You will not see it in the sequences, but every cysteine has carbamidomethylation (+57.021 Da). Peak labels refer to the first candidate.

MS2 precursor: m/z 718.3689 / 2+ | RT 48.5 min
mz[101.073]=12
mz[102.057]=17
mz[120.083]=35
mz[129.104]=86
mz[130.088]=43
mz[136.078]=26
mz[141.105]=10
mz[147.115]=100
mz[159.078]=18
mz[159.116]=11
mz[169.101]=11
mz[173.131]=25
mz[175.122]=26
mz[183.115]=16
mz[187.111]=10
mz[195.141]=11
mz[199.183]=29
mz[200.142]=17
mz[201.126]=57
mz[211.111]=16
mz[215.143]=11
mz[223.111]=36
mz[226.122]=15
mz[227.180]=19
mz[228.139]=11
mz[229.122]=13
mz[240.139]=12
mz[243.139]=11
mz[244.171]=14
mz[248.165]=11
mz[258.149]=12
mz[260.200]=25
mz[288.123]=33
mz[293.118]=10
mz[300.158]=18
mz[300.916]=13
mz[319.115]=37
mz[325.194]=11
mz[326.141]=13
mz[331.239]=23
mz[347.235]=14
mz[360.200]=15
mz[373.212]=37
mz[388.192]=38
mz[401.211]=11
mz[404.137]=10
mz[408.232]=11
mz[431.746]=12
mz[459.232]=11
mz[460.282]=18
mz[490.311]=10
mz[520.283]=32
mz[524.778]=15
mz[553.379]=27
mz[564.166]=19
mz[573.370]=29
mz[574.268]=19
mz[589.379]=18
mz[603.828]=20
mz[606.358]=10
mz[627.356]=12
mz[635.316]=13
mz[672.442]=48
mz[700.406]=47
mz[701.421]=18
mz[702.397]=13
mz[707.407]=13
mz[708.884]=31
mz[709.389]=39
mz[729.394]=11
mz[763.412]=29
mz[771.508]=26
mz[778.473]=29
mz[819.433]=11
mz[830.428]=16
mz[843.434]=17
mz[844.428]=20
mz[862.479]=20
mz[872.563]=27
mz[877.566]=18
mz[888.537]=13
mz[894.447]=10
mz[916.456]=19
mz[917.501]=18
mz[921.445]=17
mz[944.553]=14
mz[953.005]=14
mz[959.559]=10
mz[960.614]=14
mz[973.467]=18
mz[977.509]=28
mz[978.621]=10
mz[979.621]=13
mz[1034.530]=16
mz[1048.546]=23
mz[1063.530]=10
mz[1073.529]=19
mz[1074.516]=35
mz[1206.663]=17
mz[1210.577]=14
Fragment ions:
147.115 → y1 +K
373.212 → y3 +PE
520.283 → y4 +F
635.316 → y5 +D
763.412 → y6 +K
862.479 → y7 +V
431.746 → y7++
977.509 → y8 +D
1048.546 → y9 +A
524.778 → y9++
388.192 → b3 +(-17.03)-QYI
459.232 → b4 +A
401.211 → b7++ +DVK
916.456 → b8 +D
1063.530 → b9 +F
129.104 → y1-H2O
130.088 → y1-NH3
258.149 → y2-H2O
360.200 → a3
300.158 → internal-IAD
101.073 → Imm-Q
102.057 → Imm-E
120.083 → Imm-F
136.078 → Imm-Y
Peptide candidates:
* (-17.03)-QYIADVKDFPEK: 0.99
Mods: cyclisation to pyroglutamate on the N-terminus
Formula: C67H98N14O21
Theoretical neutral mass: 1434.7031 Da
Error: +14.0 ppm
Explained intensity: 32%
Bonds covered: 8 of 11
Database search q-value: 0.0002

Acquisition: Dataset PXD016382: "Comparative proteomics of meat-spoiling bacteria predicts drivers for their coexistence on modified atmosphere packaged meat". The sample: material: bacterial cells; medium: meat simulation medium; time: exponential growth phase. Protein digestion was performed with trypsin. Spectra were recorded on Q Exactive HF-X using HCD fragmentation.